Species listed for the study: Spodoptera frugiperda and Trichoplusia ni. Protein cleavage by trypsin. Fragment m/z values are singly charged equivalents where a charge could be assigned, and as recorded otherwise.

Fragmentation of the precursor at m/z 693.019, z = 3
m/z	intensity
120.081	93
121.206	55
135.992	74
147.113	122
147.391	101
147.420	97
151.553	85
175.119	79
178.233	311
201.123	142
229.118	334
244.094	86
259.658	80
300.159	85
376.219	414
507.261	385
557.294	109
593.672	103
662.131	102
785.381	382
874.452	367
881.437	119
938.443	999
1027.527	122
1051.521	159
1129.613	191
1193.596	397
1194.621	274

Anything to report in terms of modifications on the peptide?
Yes. Present: oxidation on M15.

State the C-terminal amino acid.
K, that is, lysine.

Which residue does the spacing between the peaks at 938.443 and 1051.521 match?
Between the peaks lies a gap of 113.078, matching leucine or isoleucine (L/I), for which the residue mass is 113.084.

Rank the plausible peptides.
LDATGVNNVAALGNM[Oxidation]IMTQK
Confidence in the match: almost certain, 98%

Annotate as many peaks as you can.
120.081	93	unassigned
121.206	55	unassigned
135.992	74	unassigned
147.113	122	y1
147.391	101	unassigned
147.420	97	unassigned
151.553	85	unassigned
175.119	79	unassigned
178.233	311	unassigned
201.123	142	a2
229.118	334	b2
244.094	86	unassigned
259.658	80	unassigned
300.159	85	b3
376.219	414	y3
507.261	385	y4
557.294	109	b6
593.672	103	unassigned
662.131	102	unassigned
785.381	382	b8
874.452	367	unassigned
881.437	119	unassigned
938.443	999	y8
1027.527	122	unassigned
1051.521	159	y9
1129.613	191	unassigned
1193.596	397	y11
1194.621	274	unassigned

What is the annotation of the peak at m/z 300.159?
That peak, m/z 300.159, is b3: the first 3 residues (LDA), charge 1+.

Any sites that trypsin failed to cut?
The peptide contains none.

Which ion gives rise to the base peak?
The ion y8 accounts for m/z 938.443: the last 8 residues (GNMIMTQK), charge 1+.

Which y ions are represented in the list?
y1, y3, y4, y8, y9 and y11.